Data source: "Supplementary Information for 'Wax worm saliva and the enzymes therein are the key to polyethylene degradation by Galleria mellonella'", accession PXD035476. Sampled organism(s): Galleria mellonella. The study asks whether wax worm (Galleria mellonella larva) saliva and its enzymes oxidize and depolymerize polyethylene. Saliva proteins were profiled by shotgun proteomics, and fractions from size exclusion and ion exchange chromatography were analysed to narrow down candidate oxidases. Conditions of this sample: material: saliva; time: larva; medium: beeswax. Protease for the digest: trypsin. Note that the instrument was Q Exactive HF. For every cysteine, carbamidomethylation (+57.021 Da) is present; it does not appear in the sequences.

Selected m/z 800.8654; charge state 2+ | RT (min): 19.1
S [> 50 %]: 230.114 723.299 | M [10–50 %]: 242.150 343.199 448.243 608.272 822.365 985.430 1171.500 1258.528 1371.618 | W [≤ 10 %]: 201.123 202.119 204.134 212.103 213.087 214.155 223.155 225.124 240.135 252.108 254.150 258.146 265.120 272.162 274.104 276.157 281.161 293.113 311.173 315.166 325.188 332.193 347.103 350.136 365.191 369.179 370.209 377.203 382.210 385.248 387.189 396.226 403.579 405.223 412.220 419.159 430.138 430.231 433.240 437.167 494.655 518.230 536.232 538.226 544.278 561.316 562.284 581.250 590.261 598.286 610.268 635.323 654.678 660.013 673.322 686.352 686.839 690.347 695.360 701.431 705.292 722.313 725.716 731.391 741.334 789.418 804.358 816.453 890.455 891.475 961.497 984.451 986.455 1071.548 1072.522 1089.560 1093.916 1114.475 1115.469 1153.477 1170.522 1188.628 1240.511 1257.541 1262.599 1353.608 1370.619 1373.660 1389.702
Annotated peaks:
276.157,y2
377.203,y3
448.243,y4
608.272,y5
723.299,y6
822.365,y7
985.430,y8
1114.475,y9
1171.500,y10
1258.528,y11
1371.618,y12
230.114,b2
343.199,b3
430.231,b4
1153.477,b10
258.146,y2-H2O
590.261,y5-H2O
705.292,y6-H2O
804.358,y7-H2O
1240.511,y11-H2O
1353.608,y12-H2O
741.334,y13-H2O(2+)
212.103,b2-H2O
213.087,b2-NH3
325.188,b3-H2O
412.220,b4-H2O
598.286,b6-H2O
202.119,a2
201.123,LS internal
214.155,QL-CO internal
242.150,QL internal
265.120,EY-CO internal
274.104,SGE internal
293.113,EY internal
347.103,N(+0.98)CA internal
350.136,GEY internal
387.189,LSGE internal
437.167,SGEY internal
1115.469,y9 iso1
Candidate peptides:
- TQLSGEYVN(+0.98)CATEK, 0.99
Monoisotopic mass: 1599.7087 Da
Precursor error: +4.7 ppm
Matched intensity: 69%
Bond coverage: 11 of 13
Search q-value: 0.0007
Protein's organism: Galleria mellonella
Order taken from the database: T1-Q2, E13-K14